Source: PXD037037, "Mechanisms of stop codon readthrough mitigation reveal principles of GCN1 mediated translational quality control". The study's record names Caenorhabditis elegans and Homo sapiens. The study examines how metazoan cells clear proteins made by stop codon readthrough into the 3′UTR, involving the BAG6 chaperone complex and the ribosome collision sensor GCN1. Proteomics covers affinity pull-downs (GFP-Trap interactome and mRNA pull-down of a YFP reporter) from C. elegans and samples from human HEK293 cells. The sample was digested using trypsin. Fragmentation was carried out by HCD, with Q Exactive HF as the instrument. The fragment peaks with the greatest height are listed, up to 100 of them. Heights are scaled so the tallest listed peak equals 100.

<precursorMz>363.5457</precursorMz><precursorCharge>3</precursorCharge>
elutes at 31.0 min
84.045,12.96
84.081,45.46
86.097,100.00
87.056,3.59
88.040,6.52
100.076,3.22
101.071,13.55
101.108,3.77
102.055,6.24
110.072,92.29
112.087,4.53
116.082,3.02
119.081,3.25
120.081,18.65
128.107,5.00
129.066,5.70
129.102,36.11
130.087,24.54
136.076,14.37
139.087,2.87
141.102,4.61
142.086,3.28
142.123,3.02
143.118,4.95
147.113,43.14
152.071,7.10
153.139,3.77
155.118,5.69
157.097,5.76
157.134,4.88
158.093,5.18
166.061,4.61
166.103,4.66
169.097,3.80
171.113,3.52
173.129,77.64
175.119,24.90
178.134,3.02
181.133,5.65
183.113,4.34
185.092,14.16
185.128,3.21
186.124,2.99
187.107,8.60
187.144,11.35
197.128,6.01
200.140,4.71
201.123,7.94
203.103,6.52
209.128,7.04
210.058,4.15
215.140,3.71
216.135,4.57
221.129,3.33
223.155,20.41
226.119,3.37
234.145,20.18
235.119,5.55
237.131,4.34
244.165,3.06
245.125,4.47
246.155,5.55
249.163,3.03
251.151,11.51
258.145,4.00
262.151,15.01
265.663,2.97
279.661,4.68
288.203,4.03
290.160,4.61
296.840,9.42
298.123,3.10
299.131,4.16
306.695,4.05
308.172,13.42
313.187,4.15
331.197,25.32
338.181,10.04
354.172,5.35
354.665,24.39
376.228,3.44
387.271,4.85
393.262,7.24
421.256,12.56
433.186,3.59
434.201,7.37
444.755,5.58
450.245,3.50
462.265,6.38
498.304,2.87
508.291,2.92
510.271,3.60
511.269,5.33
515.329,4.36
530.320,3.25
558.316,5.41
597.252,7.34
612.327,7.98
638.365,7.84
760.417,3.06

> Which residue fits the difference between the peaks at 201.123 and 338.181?
Measured gap 137.058 versus residue mass 137.059: a match to histidine (H).

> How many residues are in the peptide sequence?
Peptide length = 10 residues.

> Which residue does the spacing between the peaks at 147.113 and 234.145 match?
The observed gap, 87.032, agrees with the residue mass of serine (S), 87.032.

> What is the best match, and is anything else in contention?
1. TVHIGIHPSK - 99%

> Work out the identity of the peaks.
Imm-K-NH3 at 84.081 | Imm-L/I at 86.097 | Imm-K at 101.108 | Imm-H at 110.072 | y(1)-H2O at 129.102 | y(1)-NH3 at 130.087 | int. IG-CO at 143.118 | y(1) at 147.113 | y(3)-H2O++ at 157.097 | y(3)++ at 166.103 | int. IG at 171.113 | a(2) at 173.129 | b(2)-H2O at 183.113 | int. PS at 185.092 | b(2) at 201.123 | y(2)-H2O at 216.135 | int. HI-CO at 223.155 | y(4)-NH3++ at 226.119 | y(2) at 234.145 | int. HP at 235.119 | int. HI at 251.151 | y(8)+++ at 296.840 | int. HIG at 308.172 | y(3)-H2O at 313.187 | y(3) at 331.197 | b(3) at 338.181 | y(7)++ at 376.228 | int. HIGI at 421.256 | y(8)++ at 444.755 | y(4)-H2O at 450.245 | b(5) at 508.291 | y(6) at 638.365